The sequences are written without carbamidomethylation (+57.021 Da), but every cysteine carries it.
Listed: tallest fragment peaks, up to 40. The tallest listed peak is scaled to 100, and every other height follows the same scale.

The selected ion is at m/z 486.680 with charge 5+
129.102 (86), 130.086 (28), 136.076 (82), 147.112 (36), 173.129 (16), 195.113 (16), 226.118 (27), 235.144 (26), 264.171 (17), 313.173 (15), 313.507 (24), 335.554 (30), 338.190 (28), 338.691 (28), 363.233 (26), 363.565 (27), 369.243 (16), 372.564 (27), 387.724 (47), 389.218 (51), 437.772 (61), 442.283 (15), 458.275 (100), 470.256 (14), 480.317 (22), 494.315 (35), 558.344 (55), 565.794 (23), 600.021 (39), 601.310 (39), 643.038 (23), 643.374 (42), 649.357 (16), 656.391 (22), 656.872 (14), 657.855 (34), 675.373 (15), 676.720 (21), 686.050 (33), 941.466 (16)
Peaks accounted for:
y1	147.112
y9^2+	565.794
y10^2+	601.310
y11^2+	657.855
y16^3+	649.357
b6^2+	369.243
b7^2+	437.772
b8^2+	494.315
b9^2+	558.344
b9^3+	372.564
b15^3+	600.021
b16^3+	643.038
b17^3+	686.050
y1-H2O	129.102
y1-NH3	130.086
b16^3+ isotope	643.374
Candidate: TRIIPRHLQLAIRNDEELNK
Confidence in the match: 99%
Mods: none | Elemental formula: C105H181N35O31 | Cleavages seen: 11 of 19 | Measured neutral mass: 2428.364 Da | Stretches of unproven order: T1-I4, P5-R6, I12-D15, L18-N19

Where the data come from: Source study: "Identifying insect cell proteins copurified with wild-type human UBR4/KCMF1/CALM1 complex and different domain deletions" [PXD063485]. The analysed material came from Trichoplusia ni. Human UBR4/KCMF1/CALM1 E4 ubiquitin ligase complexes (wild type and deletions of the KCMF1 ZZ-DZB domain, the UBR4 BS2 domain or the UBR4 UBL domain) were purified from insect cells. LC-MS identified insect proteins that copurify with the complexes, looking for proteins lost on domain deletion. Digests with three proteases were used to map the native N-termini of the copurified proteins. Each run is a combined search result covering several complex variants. Recorded for this sample: strain: High Five cells; material: purified recombinant human UBR4/KCMF1/CALM1 complex with copurified insect proteins; extract: HisTrap affinity and size-exclusion purification. Proteins were cut into peptides with trypsin. Instrument: Orbitrap Exploris 480 (fragmentation by HCD).